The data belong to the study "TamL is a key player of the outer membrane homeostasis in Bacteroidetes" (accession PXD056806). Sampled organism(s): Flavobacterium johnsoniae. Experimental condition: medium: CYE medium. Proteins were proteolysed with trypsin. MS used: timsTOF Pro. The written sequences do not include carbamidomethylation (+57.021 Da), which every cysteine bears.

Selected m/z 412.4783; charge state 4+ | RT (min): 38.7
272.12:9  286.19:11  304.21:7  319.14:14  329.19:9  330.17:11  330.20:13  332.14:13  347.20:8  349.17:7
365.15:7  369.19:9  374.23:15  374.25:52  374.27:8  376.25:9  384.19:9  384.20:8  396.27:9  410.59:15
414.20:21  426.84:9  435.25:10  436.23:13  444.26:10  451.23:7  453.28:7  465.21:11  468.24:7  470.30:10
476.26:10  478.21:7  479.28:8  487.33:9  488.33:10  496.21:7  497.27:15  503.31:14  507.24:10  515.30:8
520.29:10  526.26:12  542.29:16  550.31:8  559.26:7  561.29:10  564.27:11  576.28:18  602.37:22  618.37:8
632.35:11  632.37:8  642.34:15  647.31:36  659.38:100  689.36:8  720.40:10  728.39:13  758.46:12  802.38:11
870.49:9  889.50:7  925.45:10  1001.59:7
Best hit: AFKENGIEVGDIAKR (confident)
Modifications: none
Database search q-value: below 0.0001
Protein's organism: Flavobacterium johnsoniae
Neutral mass: 1645.884 Da
Order taken from the database: A1-K3, N5-G6, A13-R15
Matched peaks:
272.12:9(none)  286.19:11(y2-NH3)  304.21:7(none)  319.14:14(none)  329.19:9(none)  330.17:11(none)  330.20:13(y6++)  332.14:13(none)  347.20:8(b3)  349.17:7(none)
365.15:7(none)  369.19:9(none)  374.23:15(none)  374.25:52(y3)  374.27:8(none)  376.25:9(none)  384.19:9(none)  384.20:8(none)  396.27:9(none)  410.59:15(none)
414.20:21(int. ENGI)  426.84:9(none)  435.25:10(y8-H2O++)  436.23:13(none)  444.26:10(y8++)  451.23:7(none)  453.28:7(none)  465.21:11(none)  468.24:7(none)  470.30:10(y4-NH3)
476.26:10(b4)  478.21:7(none)  479.28:8(none)  487.33:9(y4)  488.33:10(none)  496.21:7(none)  497.27:15(none)  503.31:14(none)  507.24:10(none)  515.30:8(none)
520.29:10(y10-H2O++)  526.26:12(none)  542.29:16(none)  550.31:8(none)  559.26:7(none)  561.29:10(none)  564.27:11(none)  576.28:18(none)  602.37:22(y5)  618.37:8(none)
632.35:11(none)  632.37:8(none)  642.34:15(y12-NH3++)  647.31:36(b6)  659.38:100(y6)  689.36:8(none)  720.40:10(none)  728.39:13(b14-NH3++)  758.46:12(y7)  802.38:11(none)
870.49:9(none)  889.50:7(none)  925.45:10(none)  1001.59:7(none)